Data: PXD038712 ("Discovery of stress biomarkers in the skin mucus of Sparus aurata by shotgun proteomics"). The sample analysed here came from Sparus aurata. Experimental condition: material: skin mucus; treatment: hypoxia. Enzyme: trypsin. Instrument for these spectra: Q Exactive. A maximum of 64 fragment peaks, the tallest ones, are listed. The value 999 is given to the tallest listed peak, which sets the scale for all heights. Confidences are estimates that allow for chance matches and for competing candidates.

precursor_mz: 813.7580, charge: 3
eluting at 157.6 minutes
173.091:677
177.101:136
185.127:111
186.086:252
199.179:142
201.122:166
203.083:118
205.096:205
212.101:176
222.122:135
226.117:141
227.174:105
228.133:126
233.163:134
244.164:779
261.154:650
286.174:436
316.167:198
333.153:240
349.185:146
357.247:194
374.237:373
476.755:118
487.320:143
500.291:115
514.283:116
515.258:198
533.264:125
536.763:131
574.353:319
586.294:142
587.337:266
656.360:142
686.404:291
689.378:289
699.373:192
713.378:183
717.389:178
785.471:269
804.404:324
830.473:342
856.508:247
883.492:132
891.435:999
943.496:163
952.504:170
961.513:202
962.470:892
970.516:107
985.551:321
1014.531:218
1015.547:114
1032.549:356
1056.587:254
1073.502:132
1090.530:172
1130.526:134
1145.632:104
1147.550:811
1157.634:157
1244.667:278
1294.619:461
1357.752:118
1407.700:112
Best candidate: ATGFGVALLMALFGQASDDSLLNK, 99%
Modified residues: none
Bond coverage: 17 of 23
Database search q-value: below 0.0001
Fragment ions:
891.44	y8+
962.47	y9+
1147.55	y11+
244.16	y4++
173.09	b2+
261.15	y2+
1294.62	y12+
374.24	y3+
1032.55	b11+
830.47	b9+
804.40	y7+
574.35	y5+
689.38	y6+
186.09	internal-GQ
333.15	internal-FGQ
1014.53	b11-H2O+
205.10	internal-GF
961.51	b10+
316.17	internal-LMA
515.26	b6-H2O+
699.37	b8-H2O+
717.39	b8+
212.10	b3-H2O+
1090.53	y10+
201.12	internal-SL
943.50	b10-H2O+
487.32	y4+
586.29	b7-H2O+
199.18	internal-LL-CO
177.10	internal-GF-CO
1130.53	y11-NH3+
1073.50	y10-NH3+
536.76	y10-H2O++
228.13	internal-LN
533.26	b6+
203.08	internal-MA
1407.70	y13+
185.13	internal-AL
227.17	internal-LL
1145.63	b12+
Apparently also in the isolation window: TALLDAAGVASLLSTAEAVVTEIPK, 3+, precursor 814.12. Ions: b3+ 286.17, y3+ 357.25, b5+ 514.28, y5+ 587.34, b7+ 656.36, y6+ 686.40, b8+ 713.38, y7+ 785.47, y8+ 856.51, b11+ 970.52, y9+ 985.55, y10+ 1056.59, y11+ 1157.63, y12+ 1244.67, y13+ 1357.75